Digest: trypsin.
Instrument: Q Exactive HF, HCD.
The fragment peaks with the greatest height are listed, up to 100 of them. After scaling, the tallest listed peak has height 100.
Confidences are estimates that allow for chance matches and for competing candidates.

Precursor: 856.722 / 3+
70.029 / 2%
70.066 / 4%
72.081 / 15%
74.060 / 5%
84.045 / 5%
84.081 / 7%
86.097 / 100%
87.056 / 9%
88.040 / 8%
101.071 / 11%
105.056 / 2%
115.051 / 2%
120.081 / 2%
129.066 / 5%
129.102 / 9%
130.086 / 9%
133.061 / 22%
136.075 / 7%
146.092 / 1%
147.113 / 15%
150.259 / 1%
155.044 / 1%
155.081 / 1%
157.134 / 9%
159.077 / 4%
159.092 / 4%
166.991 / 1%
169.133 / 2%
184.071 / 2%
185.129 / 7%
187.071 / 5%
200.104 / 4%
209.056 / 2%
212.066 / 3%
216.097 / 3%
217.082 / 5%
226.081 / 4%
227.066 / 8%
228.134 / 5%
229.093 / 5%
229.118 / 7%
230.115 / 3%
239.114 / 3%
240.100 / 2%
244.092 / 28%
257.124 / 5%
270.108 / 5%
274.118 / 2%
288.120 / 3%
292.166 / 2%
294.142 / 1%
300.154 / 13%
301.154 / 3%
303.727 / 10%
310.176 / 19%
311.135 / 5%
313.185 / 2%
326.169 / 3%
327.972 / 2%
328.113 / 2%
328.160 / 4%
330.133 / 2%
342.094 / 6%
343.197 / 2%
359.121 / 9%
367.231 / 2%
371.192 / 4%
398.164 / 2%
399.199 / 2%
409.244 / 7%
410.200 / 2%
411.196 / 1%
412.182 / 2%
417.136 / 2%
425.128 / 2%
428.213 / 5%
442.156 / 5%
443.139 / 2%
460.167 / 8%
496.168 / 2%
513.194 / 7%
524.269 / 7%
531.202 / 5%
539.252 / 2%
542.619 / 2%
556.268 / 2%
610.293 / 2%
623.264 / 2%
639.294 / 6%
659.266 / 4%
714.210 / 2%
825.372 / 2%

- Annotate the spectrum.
  72.08 imm V | 74.06 y1^2 | 84.05 imm Q-17 | 84.08 imm K-17 | 86.10 imm L/I | 87.06 imm N | 88.04 a1 | 101.07 imm Q | 129.10 y1-18 | 130.09 y1-17 | 136.08 imm Y | 147.11 y1 | 157.13 int AI-28 | 159.08 int GT | 159.09 imm W | 185.13 int AI | 187.07 int DA | 200.10 int AQ | 216.10 a2 | 217.08 int DT | 226.08 b2-18 | 227.07 b2-17 | 228.13 int LN | 229.09 int NN | 229.12 int ID | 244.09 b2 | 257.12 int QQ | 270.11 int DTA-18 | 274.12 int SW | 288.12 int DTA | 292.17 y2-18 | 300.15 int AID | 310.18 y2 | 313.19 int QAI | 328.16 int AQQ | 342.09 b3-17 | 359.12 b3 | 371.19 int AIDA | 399.20 int AQQA | 409.24 y3 | 428.21 int QAID | 442.16 b4-18 | 443.14 b4-17 | 460.17 b4 | 513.19 b5-18 | 524.27 y4 | 531.20 b5 | 639.29 y5 | 659.27 b6 | 825.37 y6

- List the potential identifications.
  1. DQDTAQQAIDALNNGTSWDDVYK [0.99]

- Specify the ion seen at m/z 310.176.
  The signal at m/z 310.176 corresponds to y2, namely the last 2 residues (YK), charge 1+.

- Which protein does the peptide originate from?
  Foldase protein PrsA (prsA, A0A3F3H1Q2), residues 152 to 174.